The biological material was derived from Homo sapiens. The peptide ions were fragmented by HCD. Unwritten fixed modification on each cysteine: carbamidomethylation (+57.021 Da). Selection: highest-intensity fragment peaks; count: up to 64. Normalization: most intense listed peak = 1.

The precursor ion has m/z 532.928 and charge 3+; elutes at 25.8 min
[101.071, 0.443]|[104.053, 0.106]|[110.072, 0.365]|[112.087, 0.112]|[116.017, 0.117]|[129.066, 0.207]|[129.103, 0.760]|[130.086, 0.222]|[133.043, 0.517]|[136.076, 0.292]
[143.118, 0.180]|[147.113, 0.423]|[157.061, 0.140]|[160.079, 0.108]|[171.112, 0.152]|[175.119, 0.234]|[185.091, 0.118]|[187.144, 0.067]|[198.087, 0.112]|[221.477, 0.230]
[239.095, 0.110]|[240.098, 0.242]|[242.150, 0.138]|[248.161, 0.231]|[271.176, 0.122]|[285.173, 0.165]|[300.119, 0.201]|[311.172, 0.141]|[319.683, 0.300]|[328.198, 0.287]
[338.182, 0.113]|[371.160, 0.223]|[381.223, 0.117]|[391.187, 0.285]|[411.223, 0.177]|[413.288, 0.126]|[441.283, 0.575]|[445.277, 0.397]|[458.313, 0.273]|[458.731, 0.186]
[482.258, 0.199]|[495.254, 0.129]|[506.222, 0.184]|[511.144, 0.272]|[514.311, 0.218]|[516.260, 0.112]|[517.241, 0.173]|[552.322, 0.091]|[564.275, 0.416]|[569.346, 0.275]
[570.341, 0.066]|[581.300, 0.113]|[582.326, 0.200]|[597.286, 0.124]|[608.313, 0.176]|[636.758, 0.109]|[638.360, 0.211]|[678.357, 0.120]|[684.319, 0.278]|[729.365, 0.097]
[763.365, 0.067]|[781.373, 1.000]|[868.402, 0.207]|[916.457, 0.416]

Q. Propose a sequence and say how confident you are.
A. KAGALQCSPSDAYTK, 99%

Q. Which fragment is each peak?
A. 147.113 (y(1)+ +K) | 248.161 (y(2)+ +T) | 411.223 (y(3)+ +Y) | 482.258 (y(4)+ +A) | 597.286 (y(5)+ +D) | 684.319 (y(6)+ +S) | 781.373 (y(7)+ +P) | 391.187 (y(7)++) | 868.402 (y(8)+ +S) | 328.198 (b(4)+) | 441.283 (b(5)+ +L) | 569.346 (b(6)+ +Q) | 285.173 (b(6)++) | 729.365 (b(7)+ +C) | 129.103 (y(1)-H2O+) | 130.086 (y(1)-NH3+) | 763.365 (y(7)-H2O+) | 311.172 (b(4)-NH3+) | 552.322 (b(6)-NH3+) | 413.288 (a(5)+) | 242.150 (int(GAL)) | 300.119 (int(PSD)) | 101.071 (imm. Q) | 133.043 (imm. C(cam)) | 136.076 (imm. Y)

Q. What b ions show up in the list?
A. b4, b5, b6 and b7.

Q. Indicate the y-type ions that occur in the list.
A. y1, y2, y3, y4, y5, y6, y7 and y8.

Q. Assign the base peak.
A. The peak at m/z 781.373 is assigned to y(7)+, which represents the last 7 residues (PSDAYTK), charge 1+.